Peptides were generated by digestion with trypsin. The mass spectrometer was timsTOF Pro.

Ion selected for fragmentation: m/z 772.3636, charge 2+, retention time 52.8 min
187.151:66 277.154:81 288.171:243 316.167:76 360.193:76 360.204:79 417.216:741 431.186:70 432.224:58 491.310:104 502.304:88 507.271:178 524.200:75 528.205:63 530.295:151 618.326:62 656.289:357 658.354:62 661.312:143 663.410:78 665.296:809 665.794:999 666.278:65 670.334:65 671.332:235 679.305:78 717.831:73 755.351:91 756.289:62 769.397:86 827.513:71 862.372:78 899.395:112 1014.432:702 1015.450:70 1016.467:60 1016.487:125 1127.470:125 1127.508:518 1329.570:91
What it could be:
#1 TIW(ox)IDDNYFNAR [90%]
Modified residues: oxidation on W3
Calculated mass: 1542.7103 Da
Backbone bonds with an ion: 7 of 11
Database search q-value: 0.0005
Fragment matches: 288.17 (IW(ox)-CO internal); 316.17 (IW(ox) internal); 360.20 (y3); 417.22 (b3); 502.30 (a4); 507.27 (y4); 530.30 (b4); 656.29 (y10-H2O++); 665.30 (y10++); 665.79 (y10++ 13C); 670.33 (y5); 899.40 (y7); 1014.43 (y8); 1127.51 (y9); 1329.57 (y10)